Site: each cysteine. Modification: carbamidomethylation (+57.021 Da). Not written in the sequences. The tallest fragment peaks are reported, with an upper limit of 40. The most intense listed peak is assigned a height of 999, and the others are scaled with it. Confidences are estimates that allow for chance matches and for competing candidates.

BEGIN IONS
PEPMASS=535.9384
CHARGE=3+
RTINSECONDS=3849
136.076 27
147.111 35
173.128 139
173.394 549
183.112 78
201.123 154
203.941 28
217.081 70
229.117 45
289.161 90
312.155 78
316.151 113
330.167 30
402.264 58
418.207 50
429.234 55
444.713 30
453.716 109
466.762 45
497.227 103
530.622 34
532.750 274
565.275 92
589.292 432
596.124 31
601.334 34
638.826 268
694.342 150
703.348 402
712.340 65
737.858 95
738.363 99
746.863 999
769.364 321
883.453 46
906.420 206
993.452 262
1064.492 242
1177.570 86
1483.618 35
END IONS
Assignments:
  746.863 y14++
  589.292 y11++
  703.348 y13++
  769.364 y7
  532.750 y10++
  638.826 y12++
  993.452 y9
  1064.492 y10
  906.420 y8
  201.123 b2
  694.342 y6-H2O
  173.128 a2
  316.151 int(SEV)
  453.716 y8++
  497.227 y9++
  738.363 y14-NH3++
  737.858 y14-H2O++
  565.275 y5
  289.161 y3
  1177.570 y11
  312.155 b3-H2O
  183.112 b2-H2O
  217.081 int(SE)
  712.340 y6
  429.234 b4
  418.207 y4
  229.117 int(EV)
  444.713 y8-H2O++
  330.167 b3
Candidate peptides:
1. ISEVLASHGFFEGGR (0.99)
Modifications: none | Precursor mass error: -0.8 ppm | Share of listed intensity explained: 85% | Protein: Adenylate kinase (adk, A0A0D8FWU5) | Location: 212-226 | Protein's organism: Ferrimicrobium acidiphilum | Measured neutral mass: 1604.793 Da

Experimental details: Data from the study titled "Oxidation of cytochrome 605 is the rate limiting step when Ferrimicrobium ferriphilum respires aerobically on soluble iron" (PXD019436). The biological material was derived from Ferrimicrobium acidiphilum DSM 19497. Experimental condition: run type: fraction series; strain: DSM 19497; material: cells; fraction: basic reverse phase fraction 01. The enzyme used for digestion was trypsin. The fragmentation method was HCD, and the measurements were made on Orbitrap Fusion.